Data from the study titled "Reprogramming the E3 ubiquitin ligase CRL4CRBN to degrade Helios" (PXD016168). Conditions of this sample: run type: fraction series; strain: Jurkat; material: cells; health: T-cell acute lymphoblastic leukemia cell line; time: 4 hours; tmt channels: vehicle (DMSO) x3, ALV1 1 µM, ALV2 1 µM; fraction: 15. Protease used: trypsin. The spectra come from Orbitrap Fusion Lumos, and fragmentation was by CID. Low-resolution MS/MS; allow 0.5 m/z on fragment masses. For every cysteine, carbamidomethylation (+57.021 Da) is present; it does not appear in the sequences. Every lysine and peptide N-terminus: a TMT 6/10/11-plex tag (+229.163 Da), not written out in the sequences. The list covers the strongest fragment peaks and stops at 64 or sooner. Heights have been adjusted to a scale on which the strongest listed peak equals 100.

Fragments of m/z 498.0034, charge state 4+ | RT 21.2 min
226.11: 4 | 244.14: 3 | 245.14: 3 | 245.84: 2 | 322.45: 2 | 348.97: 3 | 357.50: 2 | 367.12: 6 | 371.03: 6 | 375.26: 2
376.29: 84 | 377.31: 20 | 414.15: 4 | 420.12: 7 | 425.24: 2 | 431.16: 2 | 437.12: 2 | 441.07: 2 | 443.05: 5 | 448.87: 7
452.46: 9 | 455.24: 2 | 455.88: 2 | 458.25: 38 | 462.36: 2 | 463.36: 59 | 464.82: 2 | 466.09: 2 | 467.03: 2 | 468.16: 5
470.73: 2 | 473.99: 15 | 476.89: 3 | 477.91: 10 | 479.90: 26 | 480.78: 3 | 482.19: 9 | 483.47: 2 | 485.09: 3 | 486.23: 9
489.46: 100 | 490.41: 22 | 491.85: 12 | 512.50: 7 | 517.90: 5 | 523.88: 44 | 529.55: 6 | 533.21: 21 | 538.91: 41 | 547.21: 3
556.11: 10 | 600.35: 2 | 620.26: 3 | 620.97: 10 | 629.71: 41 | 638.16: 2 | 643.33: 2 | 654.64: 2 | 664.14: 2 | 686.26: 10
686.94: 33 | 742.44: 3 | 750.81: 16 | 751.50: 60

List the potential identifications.
HFEEHNSM[Oxidation]NELK (almost certain)

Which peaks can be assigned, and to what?
* 376.29 = y1
* 377.31 = y1 M+1
* 458.25 = b9^3
* 486.23 = a2
* 489.46 = y2
* 490.41 = y2 M+1
* 512.50 = b6^2
* 538.91 = b11^3
* 556.11 = b7^2
* 629.71 = b8^2
* 686.26 = b9^2
* 750.81 = b10^2

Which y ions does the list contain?
y1 and y2.

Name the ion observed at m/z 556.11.
The peak at m/z 556.11 is the ion b7^2, which here means the first 7 residues (HFEEHNS), charge 2+.